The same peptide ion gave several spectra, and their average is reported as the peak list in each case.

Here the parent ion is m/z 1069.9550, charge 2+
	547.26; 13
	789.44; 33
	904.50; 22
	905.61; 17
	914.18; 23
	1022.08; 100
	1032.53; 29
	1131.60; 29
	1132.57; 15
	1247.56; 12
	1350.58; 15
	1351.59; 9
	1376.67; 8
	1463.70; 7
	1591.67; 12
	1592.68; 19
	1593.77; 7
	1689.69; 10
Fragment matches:
ion	m/z
y4	547.26
y6	789.44
y7	904.50
y8	1032.53
y9	1131.60
y13	1689.69
y14²⁺	914.18
b11	1350.58
b12	1463.70
b13	1592.68
y13-H3PO4	1591.67
y7+i	905.61
y9+i	1132.57
b11+i	1351.59
b13+i	1593.77
Best match: VNVHS(ph)FEDVQDLENEER [firm]
Mods: phosphorylation on S5 | Elemental formula: C86H132N25O37P | Theoretical neutral mass: 2137.8954 Da | Matched intensity: 68% | Bond coverage: 8 of 16

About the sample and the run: The sample was obtained from Plasmodium falciparum. Acquired with CID fragmentation. Expect fragment mass errors of up to 0.5 m/z.